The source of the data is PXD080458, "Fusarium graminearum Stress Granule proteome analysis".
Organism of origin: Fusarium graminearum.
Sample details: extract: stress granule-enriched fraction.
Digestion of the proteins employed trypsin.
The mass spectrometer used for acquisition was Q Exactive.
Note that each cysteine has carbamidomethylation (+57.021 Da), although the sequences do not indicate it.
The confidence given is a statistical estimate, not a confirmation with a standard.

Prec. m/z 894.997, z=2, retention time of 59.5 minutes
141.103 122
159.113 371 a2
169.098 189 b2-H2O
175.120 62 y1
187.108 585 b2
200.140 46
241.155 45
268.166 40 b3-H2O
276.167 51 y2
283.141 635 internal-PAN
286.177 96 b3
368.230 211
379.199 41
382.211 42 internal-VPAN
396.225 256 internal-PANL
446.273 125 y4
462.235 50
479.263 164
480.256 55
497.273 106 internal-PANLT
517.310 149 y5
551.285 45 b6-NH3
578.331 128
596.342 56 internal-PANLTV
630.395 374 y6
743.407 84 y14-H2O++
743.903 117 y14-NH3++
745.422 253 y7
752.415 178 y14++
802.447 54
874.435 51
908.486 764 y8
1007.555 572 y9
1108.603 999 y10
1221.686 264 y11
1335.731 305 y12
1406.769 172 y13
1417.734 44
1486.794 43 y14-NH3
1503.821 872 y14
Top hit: SVVPANLTVYDIAGLTR [0.99]
Molecular formula: C80H133N21O25
Matched intensity: 89%
Backbone bonds with an ion: 14 of 16
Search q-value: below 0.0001
Precursor neutral mass: 1787.979 Da